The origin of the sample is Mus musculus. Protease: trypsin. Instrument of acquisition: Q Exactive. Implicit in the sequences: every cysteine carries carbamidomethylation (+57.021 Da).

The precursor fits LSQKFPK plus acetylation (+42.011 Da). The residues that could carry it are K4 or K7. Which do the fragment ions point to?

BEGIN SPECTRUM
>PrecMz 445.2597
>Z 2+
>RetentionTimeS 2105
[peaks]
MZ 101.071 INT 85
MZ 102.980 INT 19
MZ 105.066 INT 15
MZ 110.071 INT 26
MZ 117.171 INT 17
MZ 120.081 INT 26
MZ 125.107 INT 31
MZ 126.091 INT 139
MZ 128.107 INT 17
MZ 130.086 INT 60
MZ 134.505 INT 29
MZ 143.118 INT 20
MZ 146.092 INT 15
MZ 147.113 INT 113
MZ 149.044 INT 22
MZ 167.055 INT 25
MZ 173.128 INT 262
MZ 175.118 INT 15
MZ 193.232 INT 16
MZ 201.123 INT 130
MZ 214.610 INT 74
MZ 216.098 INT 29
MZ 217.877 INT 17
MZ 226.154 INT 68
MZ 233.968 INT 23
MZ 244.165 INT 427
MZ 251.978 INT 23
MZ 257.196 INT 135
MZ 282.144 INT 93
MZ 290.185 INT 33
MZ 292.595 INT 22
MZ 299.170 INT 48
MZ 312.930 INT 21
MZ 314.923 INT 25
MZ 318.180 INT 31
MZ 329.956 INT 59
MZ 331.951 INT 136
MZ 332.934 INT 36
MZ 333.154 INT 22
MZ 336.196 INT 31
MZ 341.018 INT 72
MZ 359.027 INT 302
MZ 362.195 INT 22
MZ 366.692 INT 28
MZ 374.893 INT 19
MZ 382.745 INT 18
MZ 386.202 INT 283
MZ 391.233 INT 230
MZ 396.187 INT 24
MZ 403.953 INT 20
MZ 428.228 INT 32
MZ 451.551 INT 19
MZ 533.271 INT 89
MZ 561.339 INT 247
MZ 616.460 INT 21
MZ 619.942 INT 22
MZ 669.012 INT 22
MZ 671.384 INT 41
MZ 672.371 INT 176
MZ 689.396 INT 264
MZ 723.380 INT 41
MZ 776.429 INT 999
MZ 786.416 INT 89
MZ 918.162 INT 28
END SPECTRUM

It is on K4, making the peptide LSQK[Acetyl]FPK. The signal assigned to y(1) at 147.113, y(2) at 244.165 and y(3) at 391.233 is compatible with K4 and not with K7.

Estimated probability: 0.99
Fragment assignments:
147.113: y(1) +K
244.165: y(2) +P
391.233: y(3) +F
561.339: y(4) +K[Acetyl]
689.396: y(5) +Q
776.429: y(6) +S
201.123: b(2) +LS
130.086: y(1)-NH3
226.154: y(2)-H2O
672.371: y(5)-NH3
173.128: a(2)
216.098: int(SQ)
290.185: int(K[Acetyl]F-CO)
299.170: int(QK[Acetyl])
318.180: int(K[Acetyl]F)
386.202: int(SQK[Acetyl])
533.271: int(SQK[Acetyl]F)
101.071: immonium Q
120.081: immonium F
126.091: immonium K(ac)-NH3
143.118: immonium K(ac)